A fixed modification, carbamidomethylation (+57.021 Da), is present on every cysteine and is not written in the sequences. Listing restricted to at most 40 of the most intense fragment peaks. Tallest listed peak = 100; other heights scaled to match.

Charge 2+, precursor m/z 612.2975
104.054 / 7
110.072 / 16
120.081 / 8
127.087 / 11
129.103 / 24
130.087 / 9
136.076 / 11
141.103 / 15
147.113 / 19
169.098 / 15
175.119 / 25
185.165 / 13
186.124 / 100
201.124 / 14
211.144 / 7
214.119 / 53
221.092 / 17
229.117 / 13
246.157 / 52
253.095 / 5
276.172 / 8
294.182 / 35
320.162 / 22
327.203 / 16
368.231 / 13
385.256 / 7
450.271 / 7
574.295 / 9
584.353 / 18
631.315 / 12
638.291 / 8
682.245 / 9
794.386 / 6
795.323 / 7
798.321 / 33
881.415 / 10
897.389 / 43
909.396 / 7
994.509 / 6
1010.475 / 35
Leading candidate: NVIVCNYDAR - 99%
Formula: C51H82N16O17S; Monoisotopic mass: 1222.5765 Da; Intensity explained: 51%; Bond coverage: 6 of 9; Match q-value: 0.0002; From protein: Nucleolar protein 2 (NCU02511, Q7SHV1); Location: 457-466; Species: Neurospora crassa; Precursor neutral mass: 1222.580 Da; Residues the ladder does not order: N1-V2, N6-D8
Peak annotations: 175.119 is y1 +R, 246.157 is y2 +A, 638.291 is y5 +NYD, 798.321 is y6 +C, 897.389 is y7 +V, 1010.475 is y8 +I, 214.119 is b2 +NV, 327.203 is b3 +I, 186.124 is a2, 136.076 is imm. Y

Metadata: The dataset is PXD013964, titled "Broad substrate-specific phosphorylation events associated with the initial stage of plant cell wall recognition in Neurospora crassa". The material is from Neurospora crassa. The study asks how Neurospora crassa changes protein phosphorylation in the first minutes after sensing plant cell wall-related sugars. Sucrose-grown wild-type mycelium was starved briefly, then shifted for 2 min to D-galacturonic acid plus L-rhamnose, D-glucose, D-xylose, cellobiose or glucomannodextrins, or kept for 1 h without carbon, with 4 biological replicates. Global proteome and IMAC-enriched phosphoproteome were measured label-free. Recorded for this sample: strain: FGSC 2489; genotype: wild type; medium: Vogel's salts, pre-grown on 2% sucrose; treatment: cellobiose; dose: 0.5%; time: 2 minute. Cleaved with trypsin. Instrument used: Q Exactive.